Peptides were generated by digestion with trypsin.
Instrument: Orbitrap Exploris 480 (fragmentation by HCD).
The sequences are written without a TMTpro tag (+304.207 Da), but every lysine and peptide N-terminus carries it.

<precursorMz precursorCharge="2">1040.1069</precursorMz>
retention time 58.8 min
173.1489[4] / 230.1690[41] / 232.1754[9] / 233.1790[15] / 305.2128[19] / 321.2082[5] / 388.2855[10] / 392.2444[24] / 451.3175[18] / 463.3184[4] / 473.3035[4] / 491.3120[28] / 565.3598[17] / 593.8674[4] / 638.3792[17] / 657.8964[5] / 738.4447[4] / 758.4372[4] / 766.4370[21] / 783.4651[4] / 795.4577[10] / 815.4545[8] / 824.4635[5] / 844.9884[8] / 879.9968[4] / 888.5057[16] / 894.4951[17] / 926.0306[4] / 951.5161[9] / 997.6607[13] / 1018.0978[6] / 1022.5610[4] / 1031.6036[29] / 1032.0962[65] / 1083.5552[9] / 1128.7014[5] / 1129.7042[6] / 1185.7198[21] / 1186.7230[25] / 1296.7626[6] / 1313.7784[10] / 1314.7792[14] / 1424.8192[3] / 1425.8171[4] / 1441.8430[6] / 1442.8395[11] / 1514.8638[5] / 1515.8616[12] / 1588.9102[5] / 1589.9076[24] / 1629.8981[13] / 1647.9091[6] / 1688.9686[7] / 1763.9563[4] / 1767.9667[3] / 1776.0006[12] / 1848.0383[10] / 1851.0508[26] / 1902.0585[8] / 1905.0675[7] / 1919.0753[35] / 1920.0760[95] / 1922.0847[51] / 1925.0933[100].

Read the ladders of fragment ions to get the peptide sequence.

Precursor: m/z 1040.1069; charge: 2+; neutral mass: 2078.199 Da.

y ladder, read from the C-terminal end, beginning with water plus a proton (19.018):
y1 451.3175: +432.2997 = K(+304.21)
y2 565.3598: +114.0423 = N
y3 997.6607: +432.3009 = K(+304.21)
y4 1128.7014: +131.0407 = M
y5 1185.7198: +57.0184 = G
y6 1313.7784: +128.0586 = Q
y7 1441.8430: +128.0646 = Q
y8 1588.9102: +147.0672 = F
From the last y ion to the intact peptide (MH+): 490.30 = a gap, perhaps W, or S + V, after taking off the terminal +304.21

We read the b series from the N-terminus, starting from a proton (1.007):
b1 392.2444: +391.2371 = S with the terminal +304.21
b2 491.3120: +99.0676 = V
b3 638.3792: +147.0672 = F
b4 766.4370: +128.0578 = Q
b5 894.4951: +128.0581 = Q
b6 951.5161: +57.0210 = G
b8 1514.8638: +563.3477 = a gap, perhaps K(+304.21) + M
From the last b ion up to MH+ less water: 546.33 = a gap, perhaps K(+304.21) + N

The peptide matched here is SVFQQGMKNK; its mass is calculated as 2078.213 Da.

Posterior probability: 0.99
Peak annotations:
305.2128  intact tag
392.2444  b1
451.3175  y1
463.3184  a2
473.3035  b2-H2O
491.3120  b2
565.3598  y2
638.3792  b3
738.4447  a4
766.4370  b4
894.4951  b5
951.5161  b6
997.6607  y3
1031.6036  precursor-NH3(2+)
1032.0962  precursor-NH3(2+) isotope
1128.7014  y4
1129.7042  y4 isotope
1185.7198  y5
1186.7230  y5 isotope
1296.7626  y6-NH3
1313.7784  y6
1314.7792  y6 isotope
1424.8192  y7-NH3
1425.8171  y7-NH3 isotope
1441.8430  y7
1514.8638  b8
1588.9102  y8